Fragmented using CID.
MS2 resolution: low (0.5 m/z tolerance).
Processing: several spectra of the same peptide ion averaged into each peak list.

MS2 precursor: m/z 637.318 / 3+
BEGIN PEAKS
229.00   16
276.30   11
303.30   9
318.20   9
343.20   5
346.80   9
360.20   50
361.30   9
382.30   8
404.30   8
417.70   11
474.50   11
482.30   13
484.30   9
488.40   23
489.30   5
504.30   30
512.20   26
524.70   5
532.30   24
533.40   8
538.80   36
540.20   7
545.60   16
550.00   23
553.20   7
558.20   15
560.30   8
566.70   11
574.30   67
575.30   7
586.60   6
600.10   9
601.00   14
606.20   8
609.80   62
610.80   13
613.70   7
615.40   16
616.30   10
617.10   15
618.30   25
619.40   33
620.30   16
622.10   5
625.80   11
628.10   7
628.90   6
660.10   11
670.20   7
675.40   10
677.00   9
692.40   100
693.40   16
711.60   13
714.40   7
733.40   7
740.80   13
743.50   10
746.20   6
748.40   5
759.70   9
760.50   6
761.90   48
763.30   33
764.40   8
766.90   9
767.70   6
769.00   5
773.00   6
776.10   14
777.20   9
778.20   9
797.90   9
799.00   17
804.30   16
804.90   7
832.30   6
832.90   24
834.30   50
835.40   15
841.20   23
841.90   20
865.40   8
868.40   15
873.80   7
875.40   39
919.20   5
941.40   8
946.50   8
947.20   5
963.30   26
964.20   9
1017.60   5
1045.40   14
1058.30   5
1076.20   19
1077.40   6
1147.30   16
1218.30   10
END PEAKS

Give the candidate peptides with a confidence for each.
VEESLGYNAIAAGFQGQR 0.99

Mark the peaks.
- b2, 229.00
- y5 2+, 318.20
- y6 2+, 346.80
- y3, 360.20
- y3 isotope, 361.30
- y7 2+, 382.30
- y8 2+, 417.70
- y9 2+, 474.50
- b9 2+, 482.30
- b10 2+, 538.80
- b5-H2O, 540.20
- b5, 558.20
- y11 2+, 566.70
- b11 2+, 574.30
- b12 2+, 609.80
- y13 2+, 677.00
- y6, 692.40
- y6 isotope, 693.40
- y14 2+, 733.40
- y7-NH3, 746.20
- y7, 763.30
- y7 isotope, 764.40
- b15-H2O 2+, 766.90
- b15 2+, 776.10
- b16 2+, 804.30
- y8, 834.30
- y8 isotope, 835.40
- y16 2+, 841.20
- b17 2+, 868.40
- y9, 947.20
- b9, 963.30
- b9 isotope, 964.20
- b11, 1147.30
- b12, 1218.30

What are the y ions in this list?
y3, y5, y6, y7, y8, y9, y11, y13, y14 and y16.